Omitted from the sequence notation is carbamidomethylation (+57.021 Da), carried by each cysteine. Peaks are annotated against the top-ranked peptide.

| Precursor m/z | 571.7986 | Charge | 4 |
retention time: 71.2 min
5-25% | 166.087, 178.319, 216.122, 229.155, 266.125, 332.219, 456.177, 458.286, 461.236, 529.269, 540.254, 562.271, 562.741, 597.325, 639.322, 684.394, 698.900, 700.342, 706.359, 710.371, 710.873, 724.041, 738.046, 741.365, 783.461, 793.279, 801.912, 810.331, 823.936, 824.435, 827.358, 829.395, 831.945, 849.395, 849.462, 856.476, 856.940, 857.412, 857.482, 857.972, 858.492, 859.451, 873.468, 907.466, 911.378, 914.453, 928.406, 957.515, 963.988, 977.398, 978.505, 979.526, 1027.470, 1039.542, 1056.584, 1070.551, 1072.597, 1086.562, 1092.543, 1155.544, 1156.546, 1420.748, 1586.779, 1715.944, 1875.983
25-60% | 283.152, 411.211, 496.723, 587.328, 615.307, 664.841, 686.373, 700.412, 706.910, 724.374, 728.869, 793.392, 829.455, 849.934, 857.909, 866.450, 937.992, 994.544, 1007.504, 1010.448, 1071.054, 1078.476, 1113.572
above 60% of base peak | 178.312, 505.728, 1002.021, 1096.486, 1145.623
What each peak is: {"y9": 1072.597, "y14++": 831.945, "z4": 458.286, "z5 +E": 587.328, "z6 +I": 700.412, "z7 +E": 829.455, "z8 +Q": 957.515, "z9 +V": 1056.584, "z10++ +H": 597.325, "z12++ +EP": 710.371, "z14++ +NL": 823.936, "z15++ +V": 873.468, "z16++ +E": 937.992, "z17++ +Q": 1002.021, "z18++ +H": 1070.551, "b3 +GAH": 266.125, "c3 +GAH": 283.152, "c4 +Q": 411.211, "c5 +E": 540.254, "c6 +V": 639.322, "c8 +NL": 866.450, "c10 +EP": 1092.543, "c11++ +H": 615.307, "c12++ +V": 664.841, "c13++ +Q": 728.869, "c14++ +E": 793.392, "c15++ +I": 849.934, "c16++ +E": 914.453, "c17++ +V": 963.988, "c18++ +S": 1007.504, "c19+++ +R": 724.041, "z12+H": 1420.748, "z16+H": 1875.983, "z12++ 13C": 710.873, "c19+++ 13C": 724.374, "z14++ 13C": 824.435}
Peptide: GAHQEVNLEPHVQEIEVSRL (firm, 99%)
Explained intensity: 43%
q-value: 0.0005
Organism: Homo sapiens
Stretches of unproven order: G1-A2, N7-L8, E9-P10

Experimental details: The biological source of the sample is Homo sapiens. Proteolytic enzyme: chymotrypsin. Note that fragmentation was by EThcD.